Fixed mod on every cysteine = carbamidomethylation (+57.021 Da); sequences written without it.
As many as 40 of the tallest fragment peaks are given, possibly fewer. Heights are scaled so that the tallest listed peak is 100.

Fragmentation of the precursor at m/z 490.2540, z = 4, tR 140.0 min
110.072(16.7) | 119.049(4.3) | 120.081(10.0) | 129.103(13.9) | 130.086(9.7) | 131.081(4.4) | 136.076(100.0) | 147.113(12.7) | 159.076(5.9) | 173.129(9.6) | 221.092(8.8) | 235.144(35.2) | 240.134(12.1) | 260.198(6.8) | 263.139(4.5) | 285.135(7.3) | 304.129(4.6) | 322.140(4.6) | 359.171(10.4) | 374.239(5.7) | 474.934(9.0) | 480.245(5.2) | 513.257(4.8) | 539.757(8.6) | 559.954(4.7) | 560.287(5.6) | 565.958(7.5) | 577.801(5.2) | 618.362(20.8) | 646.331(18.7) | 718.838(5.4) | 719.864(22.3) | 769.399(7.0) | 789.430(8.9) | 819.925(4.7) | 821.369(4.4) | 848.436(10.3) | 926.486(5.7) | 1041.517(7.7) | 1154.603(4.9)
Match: VYGTVFHIN[+0.9840]HGNPFNLK
Estimated confidence: 99%
PTMs: deamidation on N9
Theoretical neutral mass: 1956.9846 Da
Precursor mass error: +1.2 ppm
Matched intensity: 85%
Protein: Glycine N-acyltransferase (GLYAT, Q6IB77)
Position in protein: 28-44
Protein's organism: Homo sapiens
Precursor neutral mass: 1956.987 Da
Order taken from the database: V1-Y2, G11-N12, P13-F14
Fragment annotation:
136.076: imm(Y)
235.144: a2
719.864: y12(2+)
618.362: y5
646.331: y11(2+)
110.072: imm(H)
129.103: y1-H2O
147.113: y1
359.171: internal-NPF
848.436: y15(2+)
120.081: imm(F)
130.086: y1-NH3
789.430: y7
221.092: internal-YG
1041.517: y9
565.958: y15(3+)
285.135: internal-FH
769.399: y13(2+)
260.198: y2
159.076: internal-GT
374.239: y3
926.486: y8
577.801: y10(2+)
480.245: y12(3+)
1154.603: y10
819.925: y14(2+)
304.129: internal-YGT-H2O
322.140: internal-YGT
263.139: b2
131.081: internal-GT-CO

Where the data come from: This sample is of Homo sapiens origin. Experimental condition: method: Q Exactive, LC-MS/MS. The protein sample was treated with trypsin for digestion. Fragmented using HCD.